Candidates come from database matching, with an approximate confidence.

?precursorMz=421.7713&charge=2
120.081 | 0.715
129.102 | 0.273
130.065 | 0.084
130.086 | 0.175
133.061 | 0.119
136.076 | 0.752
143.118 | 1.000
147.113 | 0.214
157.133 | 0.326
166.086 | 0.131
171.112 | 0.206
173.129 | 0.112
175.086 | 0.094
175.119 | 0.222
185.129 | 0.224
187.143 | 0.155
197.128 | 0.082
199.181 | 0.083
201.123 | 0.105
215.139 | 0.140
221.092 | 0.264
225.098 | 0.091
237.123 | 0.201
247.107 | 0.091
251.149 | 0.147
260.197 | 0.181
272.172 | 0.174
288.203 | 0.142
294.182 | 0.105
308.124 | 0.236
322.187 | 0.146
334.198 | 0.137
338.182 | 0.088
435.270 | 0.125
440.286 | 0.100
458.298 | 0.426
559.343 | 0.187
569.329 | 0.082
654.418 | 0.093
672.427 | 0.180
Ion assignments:
147.113 → y1+ +K
260.197 → y2+ +L
458.298 → y4+ +PT
559.343 → y5+ +T
672.427 → y6+ +L
171.112 → b2+ +GL
129.102 → y1-H2O+
130.086 → y1-NH3+
440.286 → y4-H2O+
654.418 → y6-H2O+
143.118 → a2+
Putative peptide: GLLTPTLK 0.99
Modifications: none; Molecular formula: C39H71N9O11; Calculated mass: 841.5273 Da; Intensity explained: 36%; Bond coverage: 5 of 7; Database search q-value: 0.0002; Precursor neutral mass: 841.528 Da; Peptide ends: one end was not made by the enzyme; Order taken from the database: G1-L2, P5-T6

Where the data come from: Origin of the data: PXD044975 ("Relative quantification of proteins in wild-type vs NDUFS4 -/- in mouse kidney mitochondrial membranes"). Organism(s): Mus musculus. Sample conditions: material: kidney mitochondrial membranes; genotype: Ndufs4 knockout (-/-); health: Leigh syndrome model; time: age 4-5 weeks. Enzyme: trypsin. Fragment spectra were generated by HCD and measured on Q Exactive HF.